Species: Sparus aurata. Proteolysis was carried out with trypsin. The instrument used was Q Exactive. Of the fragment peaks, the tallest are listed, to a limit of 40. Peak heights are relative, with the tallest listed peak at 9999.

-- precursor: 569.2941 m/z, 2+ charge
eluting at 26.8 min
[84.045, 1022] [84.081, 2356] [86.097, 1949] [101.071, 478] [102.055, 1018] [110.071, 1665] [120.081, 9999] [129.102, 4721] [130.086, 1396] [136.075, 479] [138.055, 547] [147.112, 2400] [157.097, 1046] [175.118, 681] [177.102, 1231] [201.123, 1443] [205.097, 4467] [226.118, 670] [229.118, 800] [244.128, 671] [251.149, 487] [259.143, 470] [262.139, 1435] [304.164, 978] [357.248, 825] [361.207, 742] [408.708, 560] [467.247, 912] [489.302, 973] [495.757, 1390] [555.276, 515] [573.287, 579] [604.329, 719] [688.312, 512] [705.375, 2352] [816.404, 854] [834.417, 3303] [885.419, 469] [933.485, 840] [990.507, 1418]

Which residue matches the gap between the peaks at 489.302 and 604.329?
Observed 115.027, residue mass 115.027, matched to aspartate (D).

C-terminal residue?
It is lysine (K).

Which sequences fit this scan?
{"FGVETDKVDK": "99%"}

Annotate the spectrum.
84.045,immonium E-H2O
84.081,immonium K-NH3
102.055,immonium E
120.081,immonium F
129.102,y1-H2O
130.086,y1-NH3
147.112,y1
157.097,int(GV)
177.102,a2
201.123,int(VE-CO)
205.097,b2
229.118,int(VE)
244.128,y2-H2O
262.139,y2
304.164,b3
361.207,y3
408.708,y7-H2O++
467.247,y8++
489.302,y4
495.757,y9++
604.329,y5
705.375,y6
816.404,y7-H2O
834.417,y7
933.485,y8
990.507,y9

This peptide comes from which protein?
Cortactin (CTTN, A0A671XRS5), residues 210 to 219.

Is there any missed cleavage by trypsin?
Missed cleavage count: 1; located after K7.

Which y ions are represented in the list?
y1, y2, y3, y4, y5, y6, y7, y8 and y9.

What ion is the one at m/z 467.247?
The signal at m/z 467.247 is annotated y8++: the last 8 residues (VETDKVDK), charge 2+.